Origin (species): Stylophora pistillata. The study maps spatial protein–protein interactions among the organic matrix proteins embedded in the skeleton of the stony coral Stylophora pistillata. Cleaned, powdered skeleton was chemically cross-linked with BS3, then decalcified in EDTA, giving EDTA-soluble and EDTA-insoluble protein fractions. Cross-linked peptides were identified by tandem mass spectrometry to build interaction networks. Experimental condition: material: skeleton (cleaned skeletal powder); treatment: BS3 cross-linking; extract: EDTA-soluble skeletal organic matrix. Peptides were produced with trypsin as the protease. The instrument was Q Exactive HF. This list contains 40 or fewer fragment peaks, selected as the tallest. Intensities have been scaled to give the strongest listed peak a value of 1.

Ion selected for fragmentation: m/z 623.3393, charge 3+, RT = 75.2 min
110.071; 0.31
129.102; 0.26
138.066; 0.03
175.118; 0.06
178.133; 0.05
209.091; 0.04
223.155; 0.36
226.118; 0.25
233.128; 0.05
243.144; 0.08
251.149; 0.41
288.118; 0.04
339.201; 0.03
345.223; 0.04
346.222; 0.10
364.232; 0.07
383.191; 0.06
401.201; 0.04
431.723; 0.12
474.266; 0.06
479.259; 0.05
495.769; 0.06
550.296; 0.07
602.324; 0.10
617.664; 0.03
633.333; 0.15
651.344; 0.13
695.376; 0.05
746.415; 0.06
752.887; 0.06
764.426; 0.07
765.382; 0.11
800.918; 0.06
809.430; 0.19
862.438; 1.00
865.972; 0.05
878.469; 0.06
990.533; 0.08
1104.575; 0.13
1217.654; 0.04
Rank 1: HLIN[Deamidated]ATLNKPYQEVAR
How sure: very high
Modifications: deamidation on N4; Formula: C83H134N24O25; Matched intensity: 84%; Backbone bonds with an ion: 14 of 15; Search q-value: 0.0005; Organism: Stylophora pistillata; Stretches of unproven order: V14-A15
Interpreted peaks:
175.118  y1
345.223  y3
474.266  y4
602.324  y5
765.382  y6
862.438  y7
431.723  y7++
990.533  y8
495.769  y8++
1104.575  y9
1217.654  y10
695.376  y12++
752.887  y13++
809.430  y14++
865.972  y15++
251.149  b2
364.232  b3
479.259  b4
550.296  b5
651.344  b6
764.426  b7
878.469  b8
800.918  y14-NH3++
346.222  b3-H2O
633.333  b6-H2O
746.415  b7-H2O
223.155  a2
617.664  p-NH3+++
243.144  internal NK
288.118  internal N[Deamidated]AT
401.201  internal IN[Deamidated]AT
110.071  H immonium